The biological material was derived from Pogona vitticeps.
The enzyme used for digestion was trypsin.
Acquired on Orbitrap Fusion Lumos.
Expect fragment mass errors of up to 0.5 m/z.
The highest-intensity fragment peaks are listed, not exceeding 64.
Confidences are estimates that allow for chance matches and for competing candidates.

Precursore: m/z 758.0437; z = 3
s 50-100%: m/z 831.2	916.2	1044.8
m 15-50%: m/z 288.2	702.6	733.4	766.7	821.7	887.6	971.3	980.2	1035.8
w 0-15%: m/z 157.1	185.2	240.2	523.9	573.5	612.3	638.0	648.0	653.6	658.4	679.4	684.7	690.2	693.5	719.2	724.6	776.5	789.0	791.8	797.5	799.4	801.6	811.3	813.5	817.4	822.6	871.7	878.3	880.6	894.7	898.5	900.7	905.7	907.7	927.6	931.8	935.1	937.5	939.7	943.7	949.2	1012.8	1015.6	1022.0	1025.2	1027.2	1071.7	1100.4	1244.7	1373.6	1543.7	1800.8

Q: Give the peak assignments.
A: 157.1 [a2 or y1-H2O] | 185.2 [b2] | 288.2 [y2] | 523.9 [y9²⁺] | 573.5 [y10²⁺] | 612.3 [b6] | 638.0 [y11²⁺] | 693.5 [y12-H2O²⁺] | 702.6 [y12²⁺] | 766.7 [y13²⁺] | 831.2 [y14²⁺] | 887.6 [y15²⁺] | 916.2 [y16²⁺] | 980.2 [y17²⁺] | 1035.8 [y18-H2O²⁺] | 1044.8 [y18²⁺]

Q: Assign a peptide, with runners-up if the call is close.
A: AIEQGIEQEEVQNRSSADLR
Estimated confidence: 99%

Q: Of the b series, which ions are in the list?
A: b2 and b6.